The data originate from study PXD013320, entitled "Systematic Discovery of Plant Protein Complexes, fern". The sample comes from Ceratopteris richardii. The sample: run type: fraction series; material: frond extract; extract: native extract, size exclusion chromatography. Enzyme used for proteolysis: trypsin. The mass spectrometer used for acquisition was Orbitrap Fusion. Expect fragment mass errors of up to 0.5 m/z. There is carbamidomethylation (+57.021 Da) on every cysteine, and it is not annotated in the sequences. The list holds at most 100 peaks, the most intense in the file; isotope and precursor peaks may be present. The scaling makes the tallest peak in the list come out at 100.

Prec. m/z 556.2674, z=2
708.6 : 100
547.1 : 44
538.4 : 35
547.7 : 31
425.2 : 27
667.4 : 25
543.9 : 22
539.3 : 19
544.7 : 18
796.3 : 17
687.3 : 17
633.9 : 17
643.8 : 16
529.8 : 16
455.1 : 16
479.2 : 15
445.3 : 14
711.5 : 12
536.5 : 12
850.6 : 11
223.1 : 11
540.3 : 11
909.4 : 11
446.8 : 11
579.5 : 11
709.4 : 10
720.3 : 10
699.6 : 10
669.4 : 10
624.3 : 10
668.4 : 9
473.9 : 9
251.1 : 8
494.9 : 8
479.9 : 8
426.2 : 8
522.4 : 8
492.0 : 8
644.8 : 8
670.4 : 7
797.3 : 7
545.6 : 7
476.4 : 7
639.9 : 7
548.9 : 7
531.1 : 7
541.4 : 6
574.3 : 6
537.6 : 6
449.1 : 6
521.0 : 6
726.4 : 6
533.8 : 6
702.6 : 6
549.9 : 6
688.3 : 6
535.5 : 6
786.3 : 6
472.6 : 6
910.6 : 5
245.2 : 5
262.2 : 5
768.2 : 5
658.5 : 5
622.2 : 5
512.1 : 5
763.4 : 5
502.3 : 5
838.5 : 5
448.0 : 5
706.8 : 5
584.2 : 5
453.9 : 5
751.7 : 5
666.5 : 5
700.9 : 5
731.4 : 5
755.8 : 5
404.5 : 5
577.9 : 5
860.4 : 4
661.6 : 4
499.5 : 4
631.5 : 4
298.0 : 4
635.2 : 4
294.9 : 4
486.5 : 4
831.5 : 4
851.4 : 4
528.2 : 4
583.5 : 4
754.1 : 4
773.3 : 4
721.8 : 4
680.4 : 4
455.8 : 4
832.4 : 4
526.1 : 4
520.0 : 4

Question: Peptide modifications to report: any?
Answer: No, there is none to report.

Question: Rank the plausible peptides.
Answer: DSLEEIYSR
ID confidence: very high
Other contenders: none close

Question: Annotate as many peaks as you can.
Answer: 245.2 y2-NH3, 262.2 y2, 425.2 y3, 426.2 y3 isotope, 445.3 b4, 538.4 y4, 547.1 precursor-H2O++, 574.3 b5, 667.4 y5, 668.4 y5 isotope, 669.4 b6-H2O, 687.3 b6, 688.3 b6 isotope, 796.3 y6, 797.3 y6 isotope, 909.4 y7, 910.6 y7 isotope

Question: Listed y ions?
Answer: y2, y3, y4, y5, y6 and y7.